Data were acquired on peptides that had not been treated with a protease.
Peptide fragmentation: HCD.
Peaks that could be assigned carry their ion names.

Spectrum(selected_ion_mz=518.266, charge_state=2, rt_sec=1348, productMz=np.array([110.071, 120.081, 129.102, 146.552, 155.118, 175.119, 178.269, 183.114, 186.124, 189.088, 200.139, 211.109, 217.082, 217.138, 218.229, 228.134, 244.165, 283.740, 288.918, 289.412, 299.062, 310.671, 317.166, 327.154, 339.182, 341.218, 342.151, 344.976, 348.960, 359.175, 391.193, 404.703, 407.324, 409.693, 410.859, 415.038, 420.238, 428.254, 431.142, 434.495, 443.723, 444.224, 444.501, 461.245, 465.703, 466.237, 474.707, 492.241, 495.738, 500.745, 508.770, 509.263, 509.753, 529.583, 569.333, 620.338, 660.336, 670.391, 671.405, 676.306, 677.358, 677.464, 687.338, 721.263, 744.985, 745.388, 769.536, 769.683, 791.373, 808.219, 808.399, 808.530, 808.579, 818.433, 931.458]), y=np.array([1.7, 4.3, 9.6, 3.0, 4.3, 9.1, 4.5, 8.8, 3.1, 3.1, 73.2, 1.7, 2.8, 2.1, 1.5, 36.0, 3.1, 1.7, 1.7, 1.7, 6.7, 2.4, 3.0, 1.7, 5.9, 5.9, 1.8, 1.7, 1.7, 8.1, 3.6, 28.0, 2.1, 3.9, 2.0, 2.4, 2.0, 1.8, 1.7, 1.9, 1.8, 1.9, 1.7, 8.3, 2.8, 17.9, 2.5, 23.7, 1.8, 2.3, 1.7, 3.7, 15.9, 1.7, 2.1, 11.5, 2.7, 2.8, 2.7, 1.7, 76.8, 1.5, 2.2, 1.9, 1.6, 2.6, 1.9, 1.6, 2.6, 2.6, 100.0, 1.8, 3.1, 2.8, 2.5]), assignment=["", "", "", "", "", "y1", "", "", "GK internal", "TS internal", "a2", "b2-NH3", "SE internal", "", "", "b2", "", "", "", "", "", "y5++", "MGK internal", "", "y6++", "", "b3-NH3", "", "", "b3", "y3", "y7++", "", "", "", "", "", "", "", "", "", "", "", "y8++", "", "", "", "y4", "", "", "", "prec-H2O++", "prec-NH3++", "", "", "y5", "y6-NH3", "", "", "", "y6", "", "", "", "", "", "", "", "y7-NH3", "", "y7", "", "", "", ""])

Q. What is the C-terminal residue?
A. R (arginine).

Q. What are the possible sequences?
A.
1. NLMGKTSER 99%